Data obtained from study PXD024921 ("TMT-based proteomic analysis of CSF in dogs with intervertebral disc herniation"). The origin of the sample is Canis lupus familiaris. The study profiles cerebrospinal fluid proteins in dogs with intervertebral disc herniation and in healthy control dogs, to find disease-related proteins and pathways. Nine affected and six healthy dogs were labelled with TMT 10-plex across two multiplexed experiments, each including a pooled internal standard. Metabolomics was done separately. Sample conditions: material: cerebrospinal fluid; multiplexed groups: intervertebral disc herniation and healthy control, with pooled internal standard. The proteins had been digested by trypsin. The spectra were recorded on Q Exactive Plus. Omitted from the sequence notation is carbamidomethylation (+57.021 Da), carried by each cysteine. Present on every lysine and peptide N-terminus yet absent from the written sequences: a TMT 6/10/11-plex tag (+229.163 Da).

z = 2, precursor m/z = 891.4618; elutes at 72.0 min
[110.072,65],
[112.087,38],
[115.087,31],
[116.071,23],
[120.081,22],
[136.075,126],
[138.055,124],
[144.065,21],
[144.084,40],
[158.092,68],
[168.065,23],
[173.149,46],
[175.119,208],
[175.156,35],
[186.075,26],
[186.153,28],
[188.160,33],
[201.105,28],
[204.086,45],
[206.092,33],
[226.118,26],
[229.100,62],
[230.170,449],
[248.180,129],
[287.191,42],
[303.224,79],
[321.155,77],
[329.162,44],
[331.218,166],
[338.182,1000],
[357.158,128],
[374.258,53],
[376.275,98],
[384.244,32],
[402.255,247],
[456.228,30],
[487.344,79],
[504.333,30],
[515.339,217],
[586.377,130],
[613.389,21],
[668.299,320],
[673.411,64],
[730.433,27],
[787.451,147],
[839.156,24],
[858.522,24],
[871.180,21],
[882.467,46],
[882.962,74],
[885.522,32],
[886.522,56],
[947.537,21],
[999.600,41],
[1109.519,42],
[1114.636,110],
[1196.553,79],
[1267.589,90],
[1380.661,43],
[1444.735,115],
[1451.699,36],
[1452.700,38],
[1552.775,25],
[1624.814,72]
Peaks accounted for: 112.087: Imm-R-NH3 | 136.075: Imm-Y | 158.092: y1-NH3 | 175.119: y1 | 230.170: tag ion | 303.224: a1 | 321.155: y2-NH3 | 331.218: b1 | 338.182: y2 | 374.258: a2 | 384.244: b2-H2O | 402.255: b2 | 487.344: a3 | 515.339: b3 | 586.377: b4 | 668.299: y6 | 673.411: b5 | 730.433: b6 | 787.451: b7 | 858.522: a8 | 882.467: precursor-H2O++ | 882.962: precursor-NH3++ | 886.522: b8 | 999.600: b9 | 1109.519: y11 | 1114.636: b10 | 1196.553: y12 | 1267.589: y13 | 1380.661: y14 | 1444.735: b14 | 1451.699: y15 | 1452.700: y15 M+1
Putative peptide: TALASGGVLDASGDYR (prob. 0.99)
Modifications: only the fixed ones
Precursor mass error: -3.8 ppm
Matched intensity: 75%
Bond coverage: 12 of 15
Organism: Canis lupus
Precursor neutral mass: 1780.909 Da
Order taken from the database: A11-D14